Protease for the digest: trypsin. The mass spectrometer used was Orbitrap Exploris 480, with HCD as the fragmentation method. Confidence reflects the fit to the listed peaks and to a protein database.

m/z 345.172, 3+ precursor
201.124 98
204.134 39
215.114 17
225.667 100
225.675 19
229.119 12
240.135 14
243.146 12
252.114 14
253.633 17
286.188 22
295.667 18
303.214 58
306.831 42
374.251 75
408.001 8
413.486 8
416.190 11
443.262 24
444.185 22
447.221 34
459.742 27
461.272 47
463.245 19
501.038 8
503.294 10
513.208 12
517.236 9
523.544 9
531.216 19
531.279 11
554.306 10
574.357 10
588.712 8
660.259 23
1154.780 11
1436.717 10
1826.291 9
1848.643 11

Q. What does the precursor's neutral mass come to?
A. M = (m/z − 1.00728) × 3 = 1032.494 Da.

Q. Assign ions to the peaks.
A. 303.214 y2+ +KR, 374.251 y3+ +A, 503.294 y4+ +E, 295.667 y5++ +S, 459.742 y8++ +GRD, 306.831 y8+++, 444.185 b4+, 531.216 b5+ +S, 660.259 b6+ +E, 286.188 y2-NH3+, 243.146 y4-H2O++, 513.208 b5-H2O+, 416.190 a4+

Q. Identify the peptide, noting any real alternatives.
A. {"N(deam)GRDSEAKR": 0.99}